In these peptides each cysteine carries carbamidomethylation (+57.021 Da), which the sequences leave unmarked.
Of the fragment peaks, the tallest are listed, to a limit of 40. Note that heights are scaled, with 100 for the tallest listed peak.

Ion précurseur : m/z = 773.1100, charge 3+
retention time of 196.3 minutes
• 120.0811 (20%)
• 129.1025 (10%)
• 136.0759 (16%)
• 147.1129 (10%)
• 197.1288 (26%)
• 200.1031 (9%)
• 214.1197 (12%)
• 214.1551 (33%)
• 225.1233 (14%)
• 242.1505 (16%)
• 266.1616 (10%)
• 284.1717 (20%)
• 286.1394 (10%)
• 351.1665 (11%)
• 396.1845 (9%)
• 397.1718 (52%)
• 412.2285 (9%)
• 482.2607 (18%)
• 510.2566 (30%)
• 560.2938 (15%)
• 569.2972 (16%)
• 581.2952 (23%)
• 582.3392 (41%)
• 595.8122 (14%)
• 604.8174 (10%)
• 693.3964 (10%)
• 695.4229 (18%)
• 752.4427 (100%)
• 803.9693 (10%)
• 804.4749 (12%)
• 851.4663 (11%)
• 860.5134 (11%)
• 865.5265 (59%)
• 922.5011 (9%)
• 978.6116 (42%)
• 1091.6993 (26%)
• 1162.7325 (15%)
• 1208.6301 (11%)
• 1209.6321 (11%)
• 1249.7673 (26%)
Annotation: 147.1129 [y1], 284.1717 [y2], 412.2285 [y3], 582.3392 [y5], 695.4229 [y6], 752.4427 [y7], 865.5265 [y8], 978.6116 [y9], 1091.6993 [y10], 1162.7325 [y11], 1249.7673 [y12], 803.9693 [y16++], 860.5134 [y17++], 242.1505 [b2], 129.1025 [y1-H2O], 266.1616 [y2-H2O], 225.1233 [b2-NH3], 396.1845 [b4-H2O], 397.1718 [b4-NH3], 510.2566 [b5-NH3], 581.2952 [b6-NH3], 693.3964 [b7-H2O], 851.4663 [b9-H2O], 922.5011 [b10-H2O], 1208.6301 [b13-H2O], 214.1551 [a2], 200.1031 [internal-AQ], 286.1394 [internal-LGD], 804.4749 [y16++ iso1], 1209.6321 [b13-H2O iso1]
Sequence: QLGDLALSAAQSALLLGIGLQHK (prob. 99%)
Formula: C103H177N29O31; Calculated mass: 2316.3165 Da; Error: -3.6 ppm; Matched intensity: 81%; Bond coverage: 14 of 22; From protein: RNA cytidine acetyltransferase (NAT10, Q9H0A0); Residues: 853-875; Order not shown by the fragments: Q1-L2, G3-A6, S8-Q11, G19-L20

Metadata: The sample derives from Homo sapiens. The sample: run type: fraction series; strain: HEK293; material: cells; dose: 250 µg peptide; fraction: 06. MS/MS fragmentation: HCD.